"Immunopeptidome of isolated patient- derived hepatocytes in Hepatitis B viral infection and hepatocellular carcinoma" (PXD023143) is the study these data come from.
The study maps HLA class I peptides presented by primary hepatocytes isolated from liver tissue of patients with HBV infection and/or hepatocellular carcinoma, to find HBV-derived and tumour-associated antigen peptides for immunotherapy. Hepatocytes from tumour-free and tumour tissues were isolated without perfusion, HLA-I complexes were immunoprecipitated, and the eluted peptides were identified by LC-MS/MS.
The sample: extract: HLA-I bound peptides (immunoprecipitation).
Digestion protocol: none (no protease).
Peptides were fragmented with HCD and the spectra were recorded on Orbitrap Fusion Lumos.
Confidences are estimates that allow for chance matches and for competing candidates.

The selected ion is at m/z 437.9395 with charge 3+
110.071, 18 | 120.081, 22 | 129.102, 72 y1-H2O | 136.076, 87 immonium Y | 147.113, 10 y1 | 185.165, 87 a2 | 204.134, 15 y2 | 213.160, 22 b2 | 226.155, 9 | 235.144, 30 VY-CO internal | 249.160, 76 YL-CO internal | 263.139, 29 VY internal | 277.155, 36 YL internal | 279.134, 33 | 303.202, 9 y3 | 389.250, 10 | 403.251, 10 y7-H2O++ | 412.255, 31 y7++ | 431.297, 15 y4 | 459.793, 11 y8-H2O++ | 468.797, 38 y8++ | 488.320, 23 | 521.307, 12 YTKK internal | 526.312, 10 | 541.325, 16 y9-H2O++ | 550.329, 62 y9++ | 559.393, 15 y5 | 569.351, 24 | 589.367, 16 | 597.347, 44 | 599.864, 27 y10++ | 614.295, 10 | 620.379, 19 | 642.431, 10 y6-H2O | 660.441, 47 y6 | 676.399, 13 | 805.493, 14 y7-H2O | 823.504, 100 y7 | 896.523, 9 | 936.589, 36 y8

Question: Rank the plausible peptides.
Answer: IVYLYTKKVGK
Assignment confidence: confident, 99%
Another precursor seems to contribute: AQHLGESTVRTI, charge 3, m/z 437.91; its peaks: y3 389.250, y4 488.320, y5 589.367, y6 676.399